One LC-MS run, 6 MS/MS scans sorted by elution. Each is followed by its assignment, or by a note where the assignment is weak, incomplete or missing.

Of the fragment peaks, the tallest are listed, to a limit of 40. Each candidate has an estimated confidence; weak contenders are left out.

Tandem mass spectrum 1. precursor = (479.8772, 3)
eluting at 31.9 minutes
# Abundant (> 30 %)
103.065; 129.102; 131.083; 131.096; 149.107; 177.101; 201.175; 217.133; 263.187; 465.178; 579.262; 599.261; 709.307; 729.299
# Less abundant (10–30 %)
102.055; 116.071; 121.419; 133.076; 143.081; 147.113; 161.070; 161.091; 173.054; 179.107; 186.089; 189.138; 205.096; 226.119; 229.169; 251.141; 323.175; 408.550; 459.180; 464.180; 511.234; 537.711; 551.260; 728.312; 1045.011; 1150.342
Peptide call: not identified
Observed mass: 1436.610 Da

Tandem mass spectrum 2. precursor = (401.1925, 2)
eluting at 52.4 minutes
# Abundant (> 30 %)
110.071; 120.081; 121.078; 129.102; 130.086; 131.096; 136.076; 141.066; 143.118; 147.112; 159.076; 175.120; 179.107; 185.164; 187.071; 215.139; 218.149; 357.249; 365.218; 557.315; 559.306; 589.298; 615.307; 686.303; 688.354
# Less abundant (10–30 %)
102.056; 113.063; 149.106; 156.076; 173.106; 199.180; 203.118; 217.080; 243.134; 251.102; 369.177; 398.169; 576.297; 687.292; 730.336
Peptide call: ADSYFAK
Est. probability: 85%
Other contenders: none close
Modified residues: none
Bond coverage: 5 of 6
Taxon: Physcomitrium patens
Observed mass: 800.370 Da
Interpreted peaks:
- 120.081: F immonium
- 129.102: y1-H2O+
- 130.086: y1-NH3+
- 136.076: Y immonium
- 147.112: y1+
- 159.076: a2+
- 187.071: b2+
- 218.149: y2+
- 365.218: y3+
- 398.169: int. SYF
- 615.307: y5+
- 730.336: y6+

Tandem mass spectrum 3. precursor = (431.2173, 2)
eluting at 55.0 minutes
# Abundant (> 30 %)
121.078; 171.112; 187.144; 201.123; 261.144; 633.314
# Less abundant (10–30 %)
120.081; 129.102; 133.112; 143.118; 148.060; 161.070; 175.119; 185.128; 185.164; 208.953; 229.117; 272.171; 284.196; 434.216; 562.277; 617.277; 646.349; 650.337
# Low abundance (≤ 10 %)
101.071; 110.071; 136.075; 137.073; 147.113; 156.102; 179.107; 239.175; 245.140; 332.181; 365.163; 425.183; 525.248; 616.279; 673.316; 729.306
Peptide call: DIAQC[+57.0215]VR
Est. probability: 75%
Other contenders: none close
Observed mass: 860.420 Da
Interpreted peaks:
- 101.071: Q immonium
- 175.119: y1+
- 201.123: a2+
- 229.117: b2+
- 434.216: y3+
- 562.277: y4+
- 616.279: y5-NH3+
- 633.314: y5+

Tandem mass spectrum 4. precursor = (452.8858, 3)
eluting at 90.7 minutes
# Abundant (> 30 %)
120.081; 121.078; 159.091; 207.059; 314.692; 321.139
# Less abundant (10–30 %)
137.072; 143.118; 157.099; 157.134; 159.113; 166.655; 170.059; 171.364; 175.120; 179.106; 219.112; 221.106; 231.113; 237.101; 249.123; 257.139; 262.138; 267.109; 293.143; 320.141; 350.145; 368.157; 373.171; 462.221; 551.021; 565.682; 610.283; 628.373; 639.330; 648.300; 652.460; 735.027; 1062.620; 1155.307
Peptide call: HETIEVWAEDK
Est. probability: 90%
Other contenders: none close
Modified residues: none
Bond coverage: 6 of 10
Observed mass: 1355.636 Da
Interpreted peaks:
- 159.091: W immonium
- 262.138: y2+
- 267.109: b2+
- 350.145: b3-H2O+
- 368.157: b3+
- 373.171: y3-H2O+
- 462.221: y4+
- 610.283: b5+
- 648.300: y5+

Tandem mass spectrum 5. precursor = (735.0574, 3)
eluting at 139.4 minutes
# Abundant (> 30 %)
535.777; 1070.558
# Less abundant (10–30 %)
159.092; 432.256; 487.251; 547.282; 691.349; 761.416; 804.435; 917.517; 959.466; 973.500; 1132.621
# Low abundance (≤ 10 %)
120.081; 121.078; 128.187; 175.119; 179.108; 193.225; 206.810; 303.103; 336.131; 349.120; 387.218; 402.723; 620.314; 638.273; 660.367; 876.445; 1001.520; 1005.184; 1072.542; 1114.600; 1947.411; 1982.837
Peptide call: not identified
Observed mass: 2202.150 Da

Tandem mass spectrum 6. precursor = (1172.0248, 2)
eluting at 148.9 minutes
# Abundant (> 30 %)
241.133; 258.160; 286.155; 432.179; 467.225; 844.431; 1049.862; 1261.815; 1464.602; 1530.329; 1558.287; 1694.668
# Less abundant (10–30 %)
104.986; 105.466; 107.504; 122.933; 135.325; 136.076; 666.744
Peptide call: WVVTYETDDSSSETYLYER
Est. probability: 60%
Other contenders: none close
Observed mass: 2342.035 Da
Interpreted peaks:
- 136.076: Y immonium
- 258.160: a2+
- 286.155: b2+
- 467.225: y3+
- 844.431: y6+
- 1464.602: y12+

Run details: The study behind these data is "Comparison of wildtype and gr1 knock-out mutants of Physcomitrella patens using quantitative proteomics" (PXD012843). The sample comes from Physcomitrium patens. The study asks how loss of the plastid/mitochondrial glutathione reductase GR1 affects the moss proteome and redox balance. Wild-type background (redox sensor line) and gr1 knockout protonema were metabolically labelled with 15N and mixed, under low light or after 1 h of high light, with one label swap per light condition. Sample conditions: material: protonema; treatment: low light; mixed genotypes: wild type background (plastid roGFP2 sensor line) and gr1 knockout. Peptides were produced with trypsin as the protease. Which instrument and fragmentation? Q Exactive and HCD.